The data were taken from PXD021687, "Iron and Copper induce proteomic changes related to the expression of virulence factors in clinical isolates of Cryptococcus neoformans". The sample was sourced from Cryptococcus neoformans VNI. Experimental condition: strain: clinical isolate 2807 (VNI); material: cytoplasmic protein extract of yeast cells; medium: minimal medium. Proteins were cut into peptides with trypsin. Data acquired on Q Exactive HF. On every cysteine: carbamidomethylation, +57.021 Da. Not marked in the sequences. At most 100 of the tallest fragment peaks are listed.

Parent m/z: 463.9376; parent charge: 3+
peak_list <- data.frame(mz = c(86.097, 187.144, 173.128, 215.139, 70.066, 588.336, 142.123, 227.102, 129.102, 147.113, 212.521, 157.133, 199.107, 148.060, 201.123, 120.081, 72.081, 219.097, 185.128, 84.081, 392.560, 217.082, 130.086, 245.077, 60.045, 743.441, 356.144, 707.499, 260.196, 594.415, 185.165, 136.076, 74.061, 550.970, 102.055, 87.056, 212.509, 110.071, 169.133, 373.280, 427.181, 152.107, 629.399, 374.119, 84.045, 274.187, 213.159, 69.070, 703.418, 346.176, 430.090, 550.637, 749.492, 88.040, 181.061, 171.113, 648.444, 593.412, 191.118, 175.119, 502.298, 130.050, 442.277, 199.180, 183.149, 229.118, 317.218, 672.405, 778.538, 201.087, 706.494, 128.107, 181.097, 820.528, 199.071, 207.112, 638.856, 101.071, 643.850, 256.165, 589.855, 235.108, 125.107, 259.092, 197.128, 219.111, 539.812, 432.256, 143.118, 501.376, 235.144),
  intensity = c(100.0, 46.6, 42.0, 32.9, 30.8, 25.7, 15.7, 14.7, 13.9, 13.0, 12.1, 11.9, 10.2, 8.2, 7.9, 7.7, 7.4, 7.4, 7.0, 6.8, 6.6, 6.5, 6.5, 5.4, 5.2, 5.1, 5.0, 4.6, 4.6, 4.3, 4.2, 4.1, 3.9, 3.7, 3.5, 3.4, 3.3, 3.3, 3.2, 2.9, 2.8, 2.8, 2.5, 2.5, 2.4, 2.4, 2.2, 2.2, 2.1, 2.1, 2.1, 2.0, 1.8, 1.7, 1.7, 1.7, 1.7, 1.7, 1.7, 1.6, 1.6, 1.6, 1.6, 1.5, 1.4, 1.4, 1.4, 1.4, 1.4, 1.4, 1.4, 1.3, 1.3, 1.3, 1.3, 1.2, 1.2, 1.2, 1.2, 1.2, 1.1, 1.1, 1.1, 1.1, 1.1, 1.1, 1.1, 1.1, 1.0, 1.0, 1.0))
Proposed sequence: ITPEEATFKLLK
Confidence: 99%
Molecular formula: C65H108N14O19; Calculated mass: 1388.7915 Da; Error: -0.4 ppm; Bond coverage: 10 of 11; Source protein: 40S ribosomal protein S4 (CNAG_00640, J9VF99); Position in protein: 114-125; Taxon: Cryptococcus neoformans; Neutral mass: 1388.791 Da; Stretches of unproven order: none
Matched peaks:
m/z 70.066: P immonium
m/z 74.061: y1²⁺
m/z 84.045: E-H2O immonium
m/z 84.081: K-NH3 immonium
m/z 86.097: L/I immonium
m/z 102.055: E immonium
m/z 120.081: F immonium
m/z 129.102: y1-H2O
m/z 130.086: y1-NH3
m/z 147.113: y1
m/z 171.113: int TP-CO
m/z 181.097: int TP-H2O
m/z 187.144: y3²⁺
m/z 197.128: b2-H2O
m/z 199.107: int TP
m/z 201.087: int EA
m/z 215.139: b2
m/z 227.102: int PE
m/z 259.092: int EE
m/z 260.196: y2
m/z 356.144: int PEE
m/z 373.280: y3
m/z 392.560: y10³⁺
m/z 427.181: int PEEA
m/z 501.376: y4
m/z 539.812: y9²⁺
m/z 588.336: y10²⁺
m/z 638.856: y11²⁺
m/z 648.444: y5
m/z 749.492: y6
m/z 820.528: y7